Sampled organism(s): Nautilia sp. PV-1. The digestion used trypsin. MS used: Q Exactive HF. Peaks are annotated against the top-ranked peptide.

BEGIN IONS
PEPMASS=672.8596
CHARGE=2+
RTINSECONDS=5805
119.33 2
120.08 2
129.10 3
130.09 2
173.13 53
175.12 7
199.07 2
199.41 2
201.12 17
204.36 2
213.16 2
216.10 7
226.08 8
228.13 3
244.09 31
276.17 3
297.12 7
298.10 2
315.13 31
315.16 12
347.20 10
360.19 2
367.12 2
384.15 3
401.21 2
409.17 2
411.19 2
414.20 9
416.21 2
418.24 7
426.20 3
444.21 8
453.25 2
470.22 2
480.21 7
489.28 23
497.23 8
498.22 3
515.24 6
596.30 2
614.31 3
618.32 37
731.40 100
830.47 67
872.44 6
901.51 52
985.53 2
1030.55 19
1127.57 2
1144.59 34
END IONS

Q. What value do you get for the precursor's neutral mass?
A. 1343.705 Da, from (m/z − 1.00728) × 2.

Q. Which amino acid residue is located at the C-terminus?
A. That is arginine (R).

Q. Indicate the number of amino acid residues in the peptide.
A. It contains 13 residues.

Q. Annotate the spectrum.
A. [(175.12, "y1"), (276.17, "y2"), (347.20, "y3"), (418.24, "y4"), (489.28, "y5"), (618.32, "y6"), (731.40, "y7"), (830.47, "y8"), (901.51, "y9"), (1030.55, "y10"), (1144.59, "y11"), (201.12, "b2"), (315.16, "b3"), (444.21, "b4"), (515.24, "b5"), (614.31, "b6"), (401.21, "y4-17"), (1127.57, "y11-17"), (426.20, "b4-18"), (497.23, "b5-18"), (498.22, "b5-17"), (596.30, "b6-18"), (173.13, "a2"), (416.21, "a4"), (213.16, "int. VI"), (216.10, "int. NE-28"), (226.08, "int. NE-18"), (228.13, "int. IN"), (244.09, "int. NE"), (297.12, "int. NEA-18"), (315.13, "int. NEA"), (414.20, "int. NEAV")]

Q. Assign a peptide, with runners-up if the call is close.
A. SINEAVIEAAATR
Certainty: 99%

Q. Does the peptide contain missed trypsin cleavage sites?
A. Missed cleavages: none.

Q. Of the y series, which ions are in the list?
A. y1, y2, y3, y4, y5, y6, y7, y8, y9, y10 and y11.

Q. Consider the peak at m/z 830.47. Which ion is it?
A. The peak at m/z 830.47 is the ion y8, which here means the last 8 residues (VIEAAATR), charge 1+.